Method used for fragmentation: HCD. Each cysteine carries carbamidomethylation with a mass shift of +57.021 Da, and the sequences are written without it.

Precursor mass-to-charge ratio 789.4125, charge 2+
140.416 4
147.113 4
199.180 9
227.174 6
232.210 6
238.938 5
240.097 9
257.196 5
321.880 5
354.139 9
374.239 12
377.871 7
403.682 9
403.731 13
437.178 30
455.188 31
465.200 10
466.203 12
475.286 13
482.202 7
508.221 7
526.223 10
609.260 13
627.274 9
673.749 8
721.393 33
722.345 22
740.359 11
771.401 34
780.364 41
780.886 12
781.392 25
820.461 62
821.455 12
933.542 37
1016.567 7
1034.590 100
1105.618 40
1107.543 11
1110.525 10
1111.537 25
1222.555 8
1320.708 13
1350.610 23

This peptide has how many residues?
14 residues long.

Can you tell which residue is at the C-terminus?
K (lysine).

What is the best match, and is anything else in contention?
EQNTATIVM(+15.99)VTNLK (0.99)

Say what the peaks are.
1034.59 y9, 820.46 y7, 1105.62 y10, 933.54 y8, 721.39 y6, 455.19 b4-H2O, 475.29 y4, 1320.71 y12, 374.24 y3, 740.36 b7-H2O, 526.22 b5-H2O, 627.27 b6-H2O, 354.14 b3-H2O, 240.10 b2-H2O, 147.11 y1

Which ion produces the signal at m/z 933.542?
The peak at m/z 933.542 belongs to y8, i.e. the last 8 residues (IVMVTNLK), charge 1+.

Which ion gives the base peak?
What appears at m/z 1034.590 is y9, namely the last 9 residues (TIVMVTNLK), charge 1+.

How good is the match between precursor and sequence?
The calculated m/z equals 789.4138; accordingly, the error equals -1.7 ppm.